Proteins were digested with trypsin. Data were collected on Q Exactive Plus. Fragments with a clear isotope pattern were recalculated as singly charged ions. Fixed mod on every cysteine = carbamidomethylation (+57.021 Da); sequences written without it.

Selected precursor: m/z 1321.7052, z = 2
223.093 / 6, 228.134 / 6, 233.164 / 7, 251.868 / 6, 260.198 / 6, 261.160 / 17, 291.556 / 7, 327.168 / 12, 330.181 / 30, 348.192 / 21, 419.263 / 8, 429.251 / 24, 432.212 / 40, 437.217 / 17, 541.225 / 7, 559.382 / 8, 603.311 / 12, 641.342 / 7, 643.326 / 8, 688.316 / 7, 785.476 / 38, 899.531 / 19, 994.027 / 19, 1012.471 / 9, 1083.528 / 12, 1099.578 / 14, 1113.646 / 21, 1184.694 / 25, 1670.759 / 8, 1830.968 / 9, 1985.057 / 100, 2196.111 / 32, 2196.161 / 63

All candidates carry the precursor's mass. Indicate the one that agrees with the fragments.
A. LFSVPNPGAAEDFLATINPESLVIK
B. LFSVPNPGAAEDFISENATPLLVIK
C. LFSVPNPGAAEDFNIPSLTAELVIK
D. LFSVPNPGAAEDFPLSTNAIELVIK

Pick A, LFSVPNPGAAEDFLATINPESLVIK.

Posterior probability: 99%
Marked peaks: internal-IN = 228.134 | a2 = 233.164 | y2 = 260.198 | b2 = 261.160 | b3-H2O = 330.181 | b3 = 348.192 | b4-H2O = 429.251 | internal-PNPGA = 437.217 | internal-PGAAED = 541.225 | y5 = 559.382 | b6-NH3 = 641.342 | y7 = 785.476 | y8 = 899.531 | b11 = 1083.528 | y10 = 1113.646 | y11 = 1184.694 | y17 = 1830.968 | y19 = 1985.057 | y21 = 2196.161